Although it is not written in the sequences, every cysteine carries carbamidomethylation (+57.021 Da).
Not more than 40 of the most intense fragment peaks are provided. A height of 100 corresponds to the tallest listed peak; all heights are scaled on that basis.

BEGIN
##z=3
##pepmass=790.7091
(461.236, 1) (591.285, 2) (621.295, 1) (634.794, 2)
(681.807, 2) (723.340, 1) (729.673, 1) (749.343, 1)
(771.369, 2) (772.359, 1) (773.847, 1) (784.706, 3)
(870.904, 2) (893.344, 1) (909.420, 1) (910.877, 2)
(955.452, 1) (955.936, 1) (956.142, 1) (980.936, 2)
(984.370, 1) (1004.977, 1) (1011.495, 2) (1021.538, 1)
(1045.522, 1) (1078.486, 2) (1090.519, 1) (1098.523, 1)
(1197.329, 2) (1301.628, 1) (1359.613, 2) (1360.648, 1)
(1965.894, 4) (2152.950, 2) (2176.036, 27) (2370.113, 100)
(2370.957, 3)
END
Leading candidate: GHPLEGYKEPCGGLEDAVNEAK (90%)
Modified residues: only the fixed ones | Chemical formula: C101H156N28O36S | Error: +4.1 ppm | Intensity explained: 80% | Backbone bonds with an ion: 8 of 21 | Protein: Collagen alpha-1(VI) chain (COL6A1, P12109) | Organism: Homo sapiens | Neutral mass: 2369.105 Da | Cleavage: one end was not made by the enzyme | Stretches of unproven order: G1-H2, P3-L4, E5-G6, Y7-E9, P10-C11, G13-V18, N19-E20, A21-K22
What each peak is:
y4	461.236
b6	591.285
b11(2+)	634.794
p-18(3+)	784.706
b18(2+)	955.452
b9	1011.495
y10	1045.522
y13	1359.613
y18	1965.894
b20	2152.950
y20	2176.036
p	2370.113

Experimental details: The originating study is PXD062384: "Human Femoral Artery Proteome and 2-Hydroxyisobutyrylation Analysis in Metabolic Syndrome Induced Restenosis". The sample comes from Homo sapiens. Protease: trypsin. Recorded on timsTOF Pro. Fragments with a clear isotope pattern were recalculated as singly charged ions.